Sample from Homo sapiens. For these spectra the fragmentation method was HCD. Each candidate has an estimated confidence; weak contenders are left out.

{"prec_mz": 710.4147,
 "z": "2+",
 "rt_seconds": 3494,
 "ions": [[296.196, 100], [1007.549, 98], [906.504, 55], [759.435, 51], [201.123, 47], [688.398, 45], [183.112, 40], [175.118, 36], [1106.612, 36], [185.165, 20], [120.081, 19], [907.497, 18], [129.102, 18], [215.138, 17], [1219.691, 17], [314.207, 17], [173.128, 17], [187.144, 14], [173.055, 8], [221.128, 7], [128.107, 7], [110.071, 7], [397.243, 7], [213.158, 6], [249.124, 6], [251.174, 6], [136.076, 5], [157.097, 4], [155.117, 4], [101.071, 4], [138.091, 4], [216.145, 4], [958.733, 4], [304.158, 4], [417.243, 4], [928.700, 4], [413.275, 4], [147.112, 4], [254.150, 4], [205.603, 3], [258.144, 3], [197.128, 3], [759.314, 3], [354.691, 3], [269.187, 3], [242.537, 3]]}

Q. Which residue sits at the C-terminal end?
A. It is arginine (R).

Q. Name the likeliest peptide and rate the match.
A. VTLVTFAGTLLER [very high, 99%]

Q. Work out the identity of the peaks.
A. b_3-H2O = 296.20 | y_9 = 1007.55 | y_8 = 906.50 | y_7 = 759.44 | b_2 = 201.12 | y_6 = 688.40 | b_2-H2O = 183.11 | y_1 = 175.12 | y_10 = 1106.61 | int LV-CO = 185.17 | Imm-F = 120.08 | int TL = 215.14 | y_11 = 1219.69 | b_3 = 314.21 | a_2 = 173.13 | int TL-CO = 187.14 | int TF-CO = 221.13 | int LV = 213.16 | int TF = 249.12 | y_2 = 304.16 | y_3 = 417.24 | b_4 = 413.28 | int TL-H2O = 197.13

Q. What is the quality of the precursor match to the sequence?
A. m/z (calc) = 710.4139; error = +1.1 ppm.

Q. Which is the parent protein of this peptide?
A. Bcl-2-like protein 10 (BCL2L10, Q9HD36), residues 98 to 110.

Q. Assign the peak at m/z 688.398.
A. m/z 688.398 is assigned as y_6, that is, the last 6 residues (GTLLER), charge 1+.

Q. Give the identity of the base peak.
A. The peak at m/z 296.196 comes from b_3-H2O, that is, the first 3 residues (VTL), charge 1+ after loss of water.